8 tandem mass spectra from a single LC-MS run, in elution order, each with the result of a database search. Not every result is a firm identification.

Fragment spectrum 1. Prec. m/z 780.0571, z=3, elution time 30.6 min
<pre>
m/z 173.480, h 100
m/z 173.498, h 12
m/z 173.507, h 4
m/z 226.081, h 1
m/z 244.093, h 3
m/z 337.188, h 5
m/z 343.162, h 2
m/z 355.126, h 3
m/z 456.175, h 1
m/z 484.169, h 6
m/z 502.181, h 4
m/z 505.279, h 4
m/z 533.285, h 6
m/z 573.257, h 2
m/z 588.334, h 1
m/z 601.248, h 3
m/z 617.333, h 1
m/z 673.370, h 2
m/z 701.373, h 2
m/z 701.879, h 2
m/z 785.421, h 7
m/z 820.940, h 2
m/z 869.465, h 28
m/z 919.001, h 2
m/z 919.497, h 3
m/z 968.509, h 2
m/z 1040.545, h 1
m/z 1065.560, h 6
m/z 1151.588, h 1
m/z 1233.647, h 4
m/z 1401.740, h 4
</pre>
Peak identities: 588.334 [y5], 968.509 [y9], 1065.560 [y10 +P], 533.285 [y10(2+)], 1233.647 [y12 +PA], 617.333 [y12(2+)], 1401.740 [y14 +PA], 701.373 [y14(2+)], 785.421 [y16(2+) +PA], 820.940 [y17(2+) +A], 869.465 [y18(2+) +P], 919.001 [y19(2+) +V], 1040.545 [y21(2+) +NE], 502.181 [b4], 601.248 [b5 +V], 355.126 [b3-18], 484.169 [b4-18], 573.257 [a5], 337.188 [int(PAPA)], 343.162 [int(NEV)], 505.279 [int(PAPAPA)], 701.879 [y14(2+) isotope], 919.497 [y19(2+) isotope]
Suggested sequence: EENEVPAPAPAPAPPPGEPSKEK
Confidence in the match: 0.90

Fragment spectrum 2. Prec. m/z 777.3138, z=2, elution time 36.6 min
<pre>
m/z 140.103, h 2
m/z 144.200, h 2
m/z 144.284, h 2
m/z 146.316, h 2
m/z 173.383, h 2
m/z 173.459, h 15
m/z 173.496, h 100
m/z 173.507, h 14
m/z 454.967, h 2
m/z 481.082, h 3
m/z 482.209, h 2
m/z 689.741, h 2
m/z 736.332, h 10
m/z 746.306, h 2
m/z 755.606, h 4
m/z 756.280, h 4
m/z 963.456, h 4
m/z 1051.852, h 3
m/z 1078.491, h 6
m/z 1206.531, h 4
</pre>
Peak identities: 736.332 [y6], 963.456 [y8 +NI], 1078.491 [y9 +D], 1206.531 [y11 +GA]
Suggested sequence: EGC[Carboxymethyl]GADNIC[Carboxymethyl]NSNLK
Confidence in the match: 0.90

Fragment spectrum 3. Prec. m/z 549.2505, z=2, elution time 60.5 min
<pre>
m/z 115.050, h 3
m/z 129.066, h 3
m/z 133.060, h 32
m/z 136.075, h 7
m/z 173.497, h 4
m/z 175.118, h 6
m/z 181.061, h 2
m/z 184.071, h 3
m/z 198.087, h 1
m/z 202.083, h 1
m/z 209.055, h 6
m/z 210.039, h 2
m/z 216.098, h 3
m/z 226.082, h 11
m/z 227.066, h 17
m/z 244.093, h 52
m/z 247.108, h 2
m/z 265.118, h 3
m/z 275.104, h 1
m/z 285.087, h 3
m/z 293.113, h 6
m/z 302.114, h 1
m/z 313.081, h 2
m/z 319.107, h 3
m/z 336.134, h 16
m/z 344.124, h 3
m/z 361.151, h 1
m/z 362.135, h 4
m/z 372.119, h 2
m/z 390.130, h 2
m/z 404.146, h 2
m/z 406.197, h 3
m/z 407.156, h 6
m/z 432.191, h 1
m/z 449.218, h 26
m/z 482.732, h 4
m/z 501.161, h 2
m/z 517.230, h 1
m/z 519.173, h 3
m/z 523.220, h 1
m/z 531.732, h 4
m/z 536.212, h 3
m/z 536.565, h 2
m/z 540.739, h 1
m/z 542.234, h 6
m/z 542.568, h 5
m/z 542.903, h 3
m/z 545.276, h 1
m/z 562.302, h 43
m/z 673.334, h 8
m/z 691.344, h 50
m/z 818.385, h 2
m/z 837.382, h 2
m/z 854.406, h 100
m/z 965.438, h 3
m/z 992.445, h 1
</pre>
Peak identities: 175.118 [y1 +R], 336.134 [y2 +C[Carboxymethyl]], 449.218 [y3 +L], 562.302 [y4 +L], 691.344 [y5 +E], 854.406 [y6 +Y], 244.093 [b2 +DQ], 407.156 [b3 +Y], 319.107 [y2-17], 432.191 [y3-17], 545.276 [y4-17], 673.334 [y5-18], 837.382 [y6-17], 965.438 [y7-17], 482.732 [y7-18(2+)], 226.082 [b2-18], 227.066 [b2-17], 390.130 [b3-17], 519.173 [b4-17], 216.098 [a2], 540.739 [prec-17(2+)], 265.118 [int(YE-28)], 275.104 [int(LC[Carboxymethyl])], 293.113 [int(YE)], 406.197 [int(YEL)], 517.230 [int(ELLC[Carboxymethyl])], 136.075 [Imm-Y]
Suggested sequence: DQYELLC[Carboxymethyl]R
Confidence in the match: 0.99

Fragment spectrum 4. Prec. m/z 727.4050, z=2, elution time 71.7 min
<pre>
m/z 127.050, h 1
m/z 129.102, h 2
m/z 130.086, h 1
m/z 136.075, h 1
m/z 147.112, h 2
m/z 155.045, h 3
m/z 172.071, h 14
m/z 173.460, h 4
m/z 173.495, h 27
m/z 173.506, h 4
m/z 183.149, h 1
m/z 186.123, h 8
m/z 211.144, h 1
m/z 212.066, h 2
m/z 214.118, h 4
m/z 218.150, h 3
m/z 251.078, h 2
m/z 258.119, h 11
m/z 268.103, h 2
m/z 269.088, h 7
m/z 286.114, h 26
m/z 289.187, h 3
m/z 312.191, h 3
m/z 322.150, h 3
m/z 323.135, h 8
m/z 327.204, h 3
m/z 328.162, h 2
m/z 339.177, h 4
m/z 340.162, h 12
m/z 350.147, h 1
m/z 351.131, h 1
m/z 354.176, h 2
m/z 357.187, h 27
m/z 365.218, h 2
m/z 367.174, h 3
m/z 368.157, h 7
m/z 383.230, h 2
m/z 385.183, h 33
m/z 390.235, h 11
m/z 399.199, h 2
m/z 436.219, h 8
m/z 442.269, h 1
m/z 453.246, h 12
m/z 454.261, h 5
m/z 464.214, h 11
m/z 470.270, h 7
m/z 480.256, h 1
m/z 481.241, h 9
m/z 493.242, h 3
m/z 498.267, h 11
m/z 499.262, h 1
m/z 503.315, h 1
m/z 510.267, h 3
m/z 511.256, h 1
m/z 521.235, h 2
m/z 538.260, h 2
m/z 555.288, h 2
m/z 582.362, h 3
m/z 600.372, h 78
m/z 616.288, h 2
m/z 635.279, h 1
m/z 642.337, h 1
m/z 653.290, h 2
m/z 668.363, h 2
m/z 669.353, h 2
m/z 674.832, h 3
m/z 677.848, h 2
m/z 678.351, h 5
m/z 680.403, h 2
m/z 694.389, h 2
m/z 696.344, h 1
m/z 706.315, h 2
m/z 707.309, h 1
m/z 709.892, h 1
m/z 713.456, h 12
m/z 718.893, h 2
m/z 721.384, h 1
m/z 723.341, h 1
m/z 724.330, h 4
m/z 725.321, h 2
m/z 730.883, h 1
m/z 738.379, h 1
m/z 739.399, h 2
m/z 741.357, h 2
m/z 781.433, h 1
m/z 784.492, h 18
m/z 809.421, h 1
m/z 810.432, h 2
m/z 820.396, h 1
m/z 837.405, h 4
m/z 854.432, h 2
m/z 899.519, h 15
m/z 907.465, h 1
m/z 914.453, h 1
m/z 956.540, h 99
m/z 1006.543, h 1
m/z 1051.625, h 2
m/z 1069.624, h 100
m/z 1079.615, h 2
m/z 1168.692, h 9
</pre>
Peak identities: 147.112 [y1 +K], 218.150 [y2 +A], 289.187 [y3 +A], 390.235 [y4 +T], 503.315 [y5 +I], 600.372 [y6 +P], 713.456 [y7 +I], 784.492 [y8 +A], 899.519 [y9 +D], 956.540 [y10 +G], 1069.624 [y11 +L], 1168.692 [y12 +V], 172.071 [b2 +GN], 286.114 [b3 +N], 385.183 [b4 +V], 498.267 [b5 +L], 555.288 [b6 +G], 741.357 [b8 +DA], 854.432 [b9 +I], 129.102 [y1-18], 130.086 [y1-17], 582.362 [y6-18], 155.045 [b2-17], 268.103 [b3-18], 269.088 [b3-17], 367.174 [b4-18], 368.157 [b4-17], 480.256 [b5-18], 481.241 [b5-17], 538.260 [b6-17], 653.290 [b7-17], 723.341 [b8-18], 724.330 [b8-17], 837.405 [b9-17], 258.119 [a3], 357.187 [a4], 470.270 [a5], 718.893 [prec-17(2+)], 183.149 [int(IP-28)], 186.123 [int(NV-28)], 211.144 [int(IP)], 214.118 [int(NV)], 312.191 [int(PIT)], 327.204 [int(NVL)], 328.162 [int(NNV)], 383.230 [int(PITA)]
Suggested sequence: GNNVLGDAIPITAAK
Confidence in the match: 0.99

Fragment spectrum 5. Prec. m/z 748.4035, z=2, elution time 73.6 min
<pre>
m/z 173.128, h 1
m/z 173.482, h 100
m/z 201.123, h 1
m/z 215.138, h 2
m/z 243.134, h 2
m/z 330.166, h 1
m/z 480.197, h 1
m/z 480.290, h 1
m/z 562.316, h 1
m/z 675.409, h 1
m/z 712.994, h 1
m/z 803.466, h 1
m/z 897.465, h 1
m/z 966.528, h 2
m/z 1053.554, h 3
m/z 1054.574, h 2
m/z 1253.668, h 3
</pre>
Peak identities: 562.316 [y5], 675.409 [y6 +L], 803.466 [y7 +Q], 966.528 [y8 +Y], 1053.554 [y9 +S], 1253.668 [y11 +SL], 243.134 [b2 +LE], 330.166 [b3 +S], 215.138 [a2]
Suggested sequence: LESLSYQLSSLQK
Confidence in the match: 0.90

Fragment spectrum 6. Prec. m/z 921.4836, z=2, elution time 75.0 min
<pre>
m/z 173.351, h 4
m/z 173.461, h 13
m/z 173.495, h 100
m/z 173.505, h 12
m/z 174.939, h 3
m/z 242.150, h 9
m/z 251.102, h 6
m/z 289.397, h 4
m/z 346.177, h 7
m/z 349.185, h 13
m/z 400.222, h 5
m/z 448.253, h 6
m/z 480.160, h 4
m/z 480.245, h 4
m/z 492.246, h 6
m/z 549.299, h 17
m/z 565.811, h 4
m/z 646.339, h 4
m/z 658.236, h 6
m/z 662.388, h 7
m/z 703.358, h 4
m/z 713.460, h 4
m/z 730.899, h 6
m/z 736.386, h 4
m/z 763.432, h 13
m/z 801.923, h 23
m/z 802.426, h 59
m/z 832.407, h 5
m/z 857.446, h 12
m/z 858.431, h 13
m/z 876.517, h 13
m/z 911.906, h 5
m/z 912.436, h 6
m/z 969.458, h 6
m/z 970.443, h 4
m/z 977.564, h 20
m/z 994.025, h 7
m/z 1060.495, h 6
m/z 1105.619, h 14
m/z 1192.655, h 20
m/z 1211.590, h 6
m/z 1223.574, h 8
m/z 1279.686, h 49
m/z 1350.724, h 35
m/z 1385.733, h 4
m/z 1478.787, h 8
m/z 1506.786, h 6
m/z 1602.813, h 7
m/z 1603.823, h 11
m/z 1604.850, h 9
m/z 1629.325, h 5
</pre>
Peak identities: 349.185 [y3 +SSR], 448.253 [y4 +V], 549.299 [y5 +T], 662.388 [y6 +L], 763.432 [y7 +T], 876.517 [y8 +L], 977.564 [y9 +T], 1105.619 [y10 +Q], 1192.655 [y11 +S], 1279.686 [y12 +S], 1350.724 [y13 +A], 1478.787 [y14 +Q], 251.102 [b2 +YS], 492.246 [b4 +LQ], 346.177 [b3-18], 400.222 [int(SLQA)]
Suggested sequence: YSLQASSQTLTLTVSSR
Confidence in the match: 0.99

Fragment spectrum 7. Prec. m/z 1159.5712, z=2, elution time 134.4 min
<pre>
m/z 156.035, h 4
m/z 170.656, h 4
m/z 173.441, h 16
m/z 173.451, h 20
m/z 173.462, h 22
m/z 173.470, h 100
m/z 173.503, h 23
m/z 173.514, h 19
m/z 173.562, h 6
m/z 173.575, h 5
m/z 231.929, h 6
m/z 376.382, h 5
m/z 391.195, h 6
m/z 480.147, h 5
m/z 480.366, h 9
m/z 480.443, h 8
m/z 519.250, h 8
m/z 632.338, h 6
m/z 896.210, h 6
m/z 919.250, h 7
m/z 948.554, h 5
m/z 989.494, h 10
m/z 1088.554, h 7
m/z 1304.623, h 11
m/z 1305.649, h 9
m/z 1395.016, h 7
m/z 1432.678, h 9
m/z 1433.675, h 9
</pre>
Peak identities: 391.195 [y3 +ESR], 519.250 [y4 +Q], 632.338 [y5 +I], 989.494 [y8 +EEV], 1088.554 [y9 +V], 1304.623 [y11 +SE], 1432.678 [y12 +Q], 1433.675 [y12 isotope]
Suggested sequence: LESDISQLQSEVEEVIQESR
Confidence in the match: 0.90

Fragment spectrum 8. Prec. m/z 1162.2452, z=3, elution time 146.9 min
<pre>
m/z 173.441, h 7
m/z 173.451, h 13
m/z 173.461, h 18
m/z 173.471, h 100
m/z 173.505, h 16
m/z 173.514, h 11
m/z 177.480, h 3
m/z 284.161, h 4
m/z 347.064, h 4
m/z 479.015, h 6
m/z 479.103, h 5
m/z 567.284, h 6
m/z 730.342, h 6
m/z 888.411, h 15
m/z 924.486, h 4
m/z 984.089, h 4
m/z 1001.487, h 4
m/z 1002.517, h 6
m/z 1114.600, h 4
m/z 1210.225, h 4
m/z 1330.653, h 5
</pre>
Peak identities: 567.284 [y4], 730.342 [y5 +Y], 888.411 [y7 +SA], 1001.487 [y8 +L], 1114.600 [y9 +I], 1330.653 [y11 +SE]
Suggested sequence: IVTGQAQDLGDTTTLEDPSVISEILSAYQEYK
Confidence in the match: 0.60

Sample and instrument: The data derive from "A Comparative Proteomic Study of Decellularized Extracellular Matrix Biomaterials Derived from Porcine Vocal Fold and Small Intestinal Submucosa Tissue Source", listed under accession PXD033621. The biological material was derived from Sus scrofa. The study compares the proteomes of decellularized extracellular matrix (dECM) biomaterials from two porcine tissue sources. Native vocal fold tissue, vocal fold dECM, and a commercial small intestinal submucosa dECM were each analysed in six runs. The sample: material: vocal fold; treatment: native (not decellularized). Proteins were proteolysed with trypsin. Acquisition was done on Orbitrap Fusion.